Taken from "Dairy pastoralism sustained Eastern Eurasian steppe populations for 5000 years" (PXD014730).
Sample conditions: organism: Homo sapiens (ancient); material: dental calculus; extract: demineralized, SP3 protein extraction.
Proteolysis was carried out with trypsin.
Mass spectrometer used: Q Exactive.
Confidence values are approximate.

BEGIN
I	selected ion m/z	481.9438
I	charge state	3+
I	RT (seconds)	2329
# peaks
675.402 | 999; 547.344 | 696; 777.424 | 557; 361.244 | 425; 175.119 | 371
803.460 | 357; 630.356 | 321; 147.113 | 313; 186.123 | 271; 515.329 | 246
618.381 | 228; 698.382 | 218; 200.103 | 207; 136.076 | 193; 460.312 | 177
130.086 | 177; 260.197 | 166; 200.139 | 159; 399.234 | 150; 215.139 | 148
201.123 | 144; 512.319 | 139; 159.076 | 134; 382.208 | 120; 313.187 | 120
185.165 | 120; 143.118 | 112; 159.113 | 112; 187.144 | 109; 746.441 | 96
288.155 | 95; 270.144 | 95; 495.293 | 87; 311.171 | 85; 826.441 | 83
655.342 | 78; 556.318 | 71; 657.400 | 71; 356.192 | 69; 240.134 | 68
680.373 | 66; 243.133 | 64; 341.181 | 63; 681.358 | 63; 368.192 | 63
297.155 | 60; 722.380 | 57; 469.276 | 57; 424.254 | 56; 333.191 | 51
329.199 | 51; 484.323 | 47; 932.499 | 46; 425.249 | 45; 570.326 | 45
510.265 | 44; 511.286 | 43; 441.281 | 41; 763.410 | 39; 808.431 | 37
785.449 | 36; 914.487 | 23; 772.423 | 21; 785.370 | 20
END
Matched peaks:
* 147.113 = y1 +K
* 260.197 = y2 +L
* 547.344 = y5 +TVS
* 618.381 = y6 +A
* 675.402 = y7 +G
* 746.441 = y8 +A
* 803.460 = y9 +G
* 932.499 = y10 +E
* 200.139 = b2 +AK
* 399.234 = b4 +AQ
* 512.319 = b5 +L
* 698.382 = b7 +EG
* 826.441 = b9 +AG
* 130.086 = y1-17
* 215.139 = y4-17^2
* 329.199 = y7-18^2
* 785.449 = y9-18
* 914.487 = y10-18
* 382.208 = b4-17
* 495.293 = b5-17
* 680.373 = b7-18
* 681.358 = b7-17
* 341.181 = b7-17^2
* 808.431 = b9-18
* 484.323 = a5
* 200.103 = AQ internal
* 201.123 = TV internal
* 243.133 = LE internal
* 270.144 = TVS-18 internal
* 288.155 = TVS internal
* 313.187 = AQL internal
* 441.281 = KAQL internal
First choice: AKAQLEGAGATVSLK (high, 99%)
Modified residues: none; Calculated mass: 1442.8093 Da; Explained intensity: 56%; Bonds covered: 10 of 14; Measured neutral mass: 1442.810 Da